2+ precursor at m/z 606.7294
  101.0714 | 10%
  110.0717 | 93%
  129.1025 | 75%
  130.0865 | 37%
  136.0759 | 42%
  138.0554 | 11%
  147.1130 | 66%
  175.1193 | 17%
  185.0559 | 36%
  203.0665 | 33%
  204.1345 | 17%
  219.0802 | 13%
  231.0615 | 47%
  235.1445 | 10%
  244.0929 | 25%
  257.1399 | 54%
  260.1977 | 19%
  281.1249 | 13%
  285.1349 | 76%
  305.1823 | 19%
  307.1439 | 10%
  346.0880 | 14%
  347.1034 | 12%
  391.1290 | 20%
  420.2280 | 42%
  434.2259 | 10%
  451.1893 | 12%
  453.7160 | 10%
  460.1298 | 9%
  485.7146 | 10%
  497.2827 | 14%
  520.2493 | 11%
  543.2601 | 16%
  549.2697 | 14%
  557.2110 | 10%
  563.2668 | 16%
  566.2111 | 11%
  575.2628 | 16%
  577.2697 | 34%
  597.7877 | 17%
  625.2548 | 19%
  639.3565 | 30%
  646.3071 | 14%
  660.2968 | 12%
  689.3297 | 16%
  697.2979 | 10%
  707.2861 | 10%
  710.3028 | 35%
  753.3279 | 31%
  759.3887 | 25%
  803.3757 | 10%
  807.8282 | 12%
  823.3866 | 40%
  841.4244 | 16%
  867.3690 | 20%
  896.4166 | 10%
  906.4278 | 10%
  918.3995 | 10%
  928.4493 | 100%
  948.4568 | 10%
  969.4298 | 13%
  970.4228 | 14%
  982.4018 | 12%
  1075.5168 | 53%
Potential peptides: {"DDDNM(ox)GEC(cam)LK": "99%"}
Mods: oxidation on M5 and carbamidomethylation on C8
Elemental formula: C45H73N13O22S2
Share of listed intensity explained: 30%
Cleavages seen: 7 of 9
Observed mass: 1211.444 Da
Fragment matches: 129.1025 -> y1-H2O; 147.1130 -> y1; 231.0615 -> b2; 420.2280 -> y3; 130.0865 -> y1-NH3; 203.0665 -> a2; 753.3279 -> y6; 867.3690 -> y7; 260.1977 -> y2; 689.3297 -> y6-CH4SO; 549.2697 -> y4; 346.0880 -> b3; 347.1034 -> int(GEC(cam)); 982.4018 -> y8; 803.3757 -> y7-CH4SO; 918.3995 -> y8-CH4SO; 460.1298 -> b4
Probable second peptide in the scan: GDAM(ox)IM(ox)EETGK (2+), giving 204.1345 -> y2; 244.0929 -> b3; 305.1823 -> y3; 391.1290 -> b4; 434.2259 -> y4; 563.2668 -> y5; 710.3028 -> y6; 823.3866 -> y7; 970.4228 -> y8

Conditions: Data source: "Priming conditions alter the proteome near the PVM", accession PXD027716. The sample was taken from Mus musculus. Experimental condition: strain: T. gondii ME49 expressing GFP and luciferase; material: bone marrow-derived dendritic cells; treatment: Toxoplasma gondii infection; time: 2 h post-infection. Proteolysis was carried out with trypsin. The peptide ions were fragmented by HCD; the mass spectrometer was Q Exactive HF.